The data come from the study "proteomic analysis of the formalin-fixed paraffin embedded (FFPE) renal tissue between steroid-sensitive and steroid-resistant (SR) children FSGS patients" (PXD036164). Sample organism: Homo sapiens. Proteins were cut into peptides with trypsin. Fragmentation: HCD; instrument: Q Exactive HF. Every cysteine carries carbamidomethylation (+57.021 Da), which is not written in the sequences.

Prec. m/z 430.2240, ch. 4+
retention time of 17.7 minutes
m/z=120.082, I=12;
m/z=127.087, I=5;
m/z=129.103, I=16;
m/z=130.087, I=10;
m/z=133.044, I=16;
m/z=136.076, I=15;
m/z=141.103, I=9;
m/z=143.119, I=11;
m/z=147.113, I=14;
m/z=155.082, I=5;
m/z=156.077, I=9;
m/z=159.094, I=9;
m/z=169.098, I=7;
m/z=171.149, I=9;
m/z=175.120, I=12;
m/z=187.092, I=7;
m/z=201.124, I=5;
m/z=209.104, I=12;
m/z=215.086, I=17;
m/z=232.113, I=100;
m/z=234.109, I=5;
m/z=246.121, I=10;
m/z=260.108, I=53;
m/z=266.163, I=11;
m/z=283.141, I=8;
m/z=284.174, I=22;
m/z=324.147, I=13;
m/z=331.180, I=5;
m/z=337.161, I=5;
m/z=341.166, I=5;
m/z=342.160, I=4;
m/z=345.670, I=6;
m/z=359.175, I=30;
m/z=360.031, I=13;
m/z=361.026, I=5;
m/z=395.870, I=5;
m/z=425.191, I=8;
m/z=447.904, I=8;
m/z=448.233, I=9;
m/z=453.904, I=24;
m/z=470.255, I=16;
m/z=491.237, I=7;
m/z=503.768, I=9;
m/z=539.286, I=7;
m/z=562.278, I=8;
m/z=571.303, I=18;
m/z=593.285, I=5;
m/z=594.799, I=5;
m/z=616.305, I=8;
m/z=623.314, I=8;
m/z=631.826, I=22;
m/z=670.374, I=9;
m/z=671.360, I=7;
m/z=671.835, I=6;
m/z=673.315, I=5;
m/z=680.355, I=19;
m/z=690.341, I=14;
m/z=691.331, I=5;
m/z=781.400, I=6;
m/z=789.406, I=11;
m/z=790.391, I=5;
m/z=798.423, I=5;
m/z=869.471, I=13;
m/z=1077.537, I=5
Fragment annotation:
y1 +K	147.113
y2 +H	284.174
y3 +W	470.255
y4 +T	571.303
y5 +V	670.374
y6 +Q	798.423
y7 +A	869.471
y8^2 +H	503.768
y9^2 +A	539.286
y11^2 +GQ	631.826
y12^2 +P	680.355
y12^3	453.904
b2 +CV	260.108
b3 +V	359.175
y1-18	129.103
y1-17	130.087
y2-18	266.163
y6-17	781.400
y10-17^2	594.799
y11-17^2	623.314
y12-17^2	671.835
b3-18	341.166
b12-17^2	616.305
a1	133.044
a2	232.113
a3	331.180
internal PG-28	127.087
internal PG	155.082
internal VT	201.124
internal AH	209.104
internal PGQ	283.141
internal WH	324.147
internal PGQAH	491.237
internal PGQAHA	562.278
immonium W	159.094
Peptide: CVVPGQAHAQVTWHK
Assignment confidence: 99%
Modified residues: only the fixed ones | Theoretical neutral mass: 1716.8518 Da | Error: +8.7 ppm | Explained intensity: 68% | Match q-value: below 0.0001 | Order taken from the database: C1-V2, G5-Q6